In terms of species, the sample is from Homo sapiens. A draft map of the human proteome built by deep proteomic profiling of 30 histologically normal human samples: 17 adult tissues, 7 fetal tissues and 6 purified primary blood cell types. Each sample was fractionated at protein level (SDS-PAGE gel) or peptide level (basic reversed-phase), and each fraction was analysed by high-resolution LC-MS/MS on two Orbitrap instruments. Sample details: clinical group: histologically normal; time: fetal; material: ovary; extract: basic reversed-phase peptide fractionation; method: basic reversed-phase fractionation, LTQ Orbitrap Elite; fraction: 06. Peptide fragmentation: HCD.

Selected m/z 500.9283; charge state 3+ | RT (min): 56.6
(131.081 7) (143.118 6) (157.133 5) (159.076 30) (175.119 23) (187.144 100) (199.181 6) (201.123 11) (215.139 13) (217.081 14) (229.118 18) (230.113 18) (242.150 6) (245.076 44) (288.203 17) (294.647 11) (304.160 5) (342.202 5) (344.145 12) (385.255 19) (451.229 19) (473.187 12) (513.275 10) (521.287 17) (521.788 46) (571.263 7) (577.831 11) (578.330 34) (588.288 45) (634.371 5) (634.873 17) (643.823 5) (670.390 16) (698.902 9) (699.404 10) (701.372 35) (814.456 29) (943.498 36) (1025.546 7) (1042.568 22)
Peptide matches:
1. TLDEVELIHFER (prob. 0.99)
Molecular formula: C67H105N17O22
Calculated monoisotopic mass: 1499.7620 Da
Precursor mass error: +0.7 ppm
Matched intensity: 69%
Bond coverage: 9 of 11
From protein: FACT complex subunit SPT16 (SUPT16H, Q9Y5B9)
Species: Homo sapiens
Precursor neutral mass: 1499.763 Da
Peak assignments:
175.119: y1 +R
304.160: y2 +E
451.229: y3 +F
588.288: y4 +H
294.647: y4(2+)
701.372: y5 +I
814.456: y6 +L
943.498: y7 +E
1042.568: y8 +V
521.788: y8(2+)
643.823: y10(2+) +DE
215.139: b2 +TL
571.263: y4-NH3
1025.546: y8-NH3
513.275: y8-NH3(2+)
187.144: a2
201.123: internal LD-CO
217.081: internal DE-CO
229.118: internal LD
245.076: internal DE
342.202: internal VEL
344.145: internal DEV
473.187: internal DEVE